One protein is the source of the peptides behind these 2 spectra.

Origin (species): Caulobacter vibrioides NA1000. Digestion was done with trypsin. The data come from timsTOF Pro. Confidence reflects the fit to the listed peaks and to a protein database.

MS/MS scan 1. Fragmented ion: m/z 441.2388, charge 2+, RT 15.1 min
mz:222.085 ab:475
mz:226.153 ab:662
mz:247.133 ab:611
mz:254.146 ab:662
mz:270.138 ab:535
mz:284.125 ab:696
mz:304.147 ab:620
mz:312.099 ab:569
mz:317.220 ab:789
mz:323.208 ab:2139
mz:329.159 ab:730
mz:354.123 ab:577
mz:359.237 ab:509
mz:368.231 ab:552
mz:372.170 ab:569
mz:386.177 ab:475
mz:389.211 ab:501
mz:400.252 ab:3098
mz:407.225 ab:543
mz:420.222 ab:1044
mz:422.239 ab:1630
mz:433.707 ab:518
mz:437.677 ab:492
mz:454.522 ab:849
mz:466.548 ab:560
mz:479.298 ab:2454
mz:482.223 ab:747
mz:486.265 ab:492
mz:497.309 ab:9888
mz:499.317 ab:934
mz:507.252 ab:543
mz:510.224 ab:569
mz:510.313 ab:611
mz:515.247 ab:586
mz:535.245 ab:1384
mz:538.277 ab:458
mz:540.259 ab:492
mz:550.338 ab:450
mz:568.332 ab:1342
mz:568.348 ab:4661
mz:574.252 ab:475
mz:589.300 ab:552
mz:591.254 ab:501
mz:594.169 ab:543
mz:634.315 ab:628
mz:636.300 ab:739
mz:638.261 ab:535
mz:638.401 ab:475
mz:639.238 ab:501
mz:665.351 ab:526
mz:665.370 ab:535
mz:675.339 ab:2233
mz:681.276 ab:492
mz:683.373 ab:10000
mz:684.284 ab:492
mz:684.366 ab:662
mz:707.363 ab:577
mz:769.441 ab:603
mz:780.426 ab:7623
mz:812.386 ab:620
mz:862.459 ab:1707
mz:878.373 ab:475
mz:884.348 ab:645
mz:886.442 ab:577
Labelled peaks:
284.125 → PDA internal
400.252 → y4
482.223 → b5
497.309 → y5
568.348 → y6
636.300 → b7
665.370 → y7-H2O
683.373 → y7
780.426 → y8
Peptide call: TPDAPPGVK [secure]

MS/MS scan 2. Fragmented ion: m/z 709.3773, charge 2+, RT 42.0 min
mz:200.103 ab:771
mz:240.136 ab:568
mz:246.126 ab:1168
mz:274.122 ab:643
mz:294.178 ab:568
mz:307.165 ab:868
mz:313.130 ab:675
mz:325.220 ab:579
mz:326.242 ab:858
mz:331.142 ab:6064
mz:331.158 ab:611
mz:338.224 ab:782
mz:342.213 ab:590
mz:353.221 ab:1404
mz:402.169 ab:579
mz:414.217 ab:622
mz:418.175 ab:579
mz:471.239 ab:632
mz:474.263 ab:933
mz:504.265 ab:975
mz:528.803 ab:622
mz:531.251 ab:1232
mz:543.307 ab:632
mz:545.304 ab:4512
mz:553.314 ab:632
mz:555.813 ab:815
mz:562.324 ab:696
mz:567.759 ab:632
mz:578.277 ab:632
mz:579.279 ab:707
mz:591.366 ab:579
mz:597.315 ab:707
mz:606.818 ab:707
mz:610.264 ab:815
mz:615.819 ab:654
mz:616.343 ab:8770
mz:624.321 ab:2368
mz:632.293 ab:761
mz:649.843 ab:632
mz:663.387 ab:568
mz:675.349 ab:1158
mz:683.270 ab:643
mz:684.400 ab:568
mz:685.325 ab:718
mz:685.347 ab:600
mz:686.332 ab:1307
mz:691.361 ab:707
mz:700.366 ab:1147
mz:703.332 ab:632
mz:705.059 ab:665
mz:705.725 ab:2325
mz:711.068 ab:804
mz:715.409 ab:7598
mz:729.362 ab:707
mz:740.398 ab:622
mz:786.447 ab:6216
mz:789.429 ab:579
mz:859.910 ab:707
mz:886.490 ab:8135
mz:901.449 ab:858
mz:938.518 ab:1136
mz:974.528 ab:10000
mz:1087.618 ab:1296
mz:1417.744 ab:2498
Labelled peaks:
246.126 → IC(cam)-CO internal
274.122 → IC(cam) internal
313.130 → b3-H2O
331.142 → b3
342.213 → y3-NH3
474.263 → y4
531.251 → b5
545.304 → y5
615.819 → y12-NH3^2
616.343 → y6
624.321 → y12^2
675.349 → a7
685.325 → b7-H2O
700.366 → p-H2O^2
703.332 → b7
715.409 → y7
786.447 → y8
974.528 → y10
1087.618 → y11
1417.744 → p
Peptide call: GIC(cam)LSTAVAADLAR [secure]

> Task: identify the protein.
3-methylmercaptopropionyl-CoA dehydrogenase (CCNA_03504, A0A0H3CCF5).

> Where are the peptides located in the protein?
TPDAPPGVK (231-239), GICLSTAVAADLAR (372-385).

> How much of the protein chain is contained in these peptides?
23 of 603 residues; coverage 4%.